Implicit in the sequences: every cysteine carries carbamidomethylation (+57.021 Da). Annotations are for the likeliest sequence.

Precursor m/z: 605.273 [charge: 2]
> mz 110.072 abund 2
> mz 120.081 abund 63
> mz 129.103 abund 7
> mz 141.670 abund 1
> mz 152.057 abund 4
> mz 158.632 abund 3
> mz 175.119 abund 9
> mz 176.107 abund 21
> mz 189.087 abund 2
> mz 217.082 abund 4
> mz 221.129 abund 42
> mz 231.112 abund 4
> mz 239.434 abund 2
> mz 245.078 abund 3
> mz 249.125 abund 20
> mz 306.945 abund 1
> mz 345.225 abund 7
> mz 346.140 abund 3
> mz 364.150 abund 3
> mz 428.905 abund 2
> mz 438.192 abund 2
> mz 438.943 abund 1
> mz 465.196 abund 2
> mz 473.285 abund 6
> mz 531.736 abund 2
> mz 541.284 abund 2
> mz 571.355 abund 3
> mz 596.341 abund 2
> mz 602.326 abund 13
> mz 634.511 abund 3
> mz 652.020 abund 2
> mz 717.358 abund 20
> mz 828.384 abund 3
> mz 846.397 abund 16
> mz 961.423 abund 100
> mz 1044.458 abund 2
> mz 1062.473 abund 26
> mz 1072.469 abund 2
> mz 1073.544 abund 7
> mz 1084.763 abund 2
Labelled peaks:
120.08	imm(F)
175.12	y1
189.09	internal TD-CO
217.08	internal TD
221.13	a2
231.11	b2-H2O
245.08	internal DE
249.13	b2
345.23	y3
346.14	b3-H2O
364.15	b3
473.29	y4
531.74	y9 2+
602.33	y5
717.36	y6
828.38	y7-H2O
846.40	y7
961.42	y8
1044.46	y9-H2O
1062.47	y9
Candidates:
- FTDEDEQGLR (firm, 99%)
Modified residues: none | Molecular formula: C50H76N14O21 | Theoretical neutral mass: 1208.5309 Da | Matched intensity: 83% | Bonds covered: 8 of 9 | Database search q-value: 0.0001 | Protein match: Free methionine-R-sulfoxide reductase (msrC, P76270) | Position in protein: 132-141 | Taxon: Escherichia coli

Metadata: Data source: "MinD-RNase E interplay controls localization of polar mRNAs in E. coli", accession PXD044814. The sample was prepared from Escherichia coli. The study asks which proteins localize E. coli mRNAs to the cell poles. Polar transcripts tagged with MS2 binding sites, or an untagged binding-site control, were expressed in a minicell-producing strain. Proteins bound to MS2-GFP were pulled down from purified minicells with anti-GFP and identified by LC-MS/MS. Sample conditions: strain: chi1488 (minicell-producing); material: minicells (cell poles); extract: anti-GFP pull-down of MS2-GFP-bound RNA, on-bead tryptic digest. Digestion: trypsin. Acquired on Q Exactive Plus. Note that fragments of known charge are reported as if singly charged.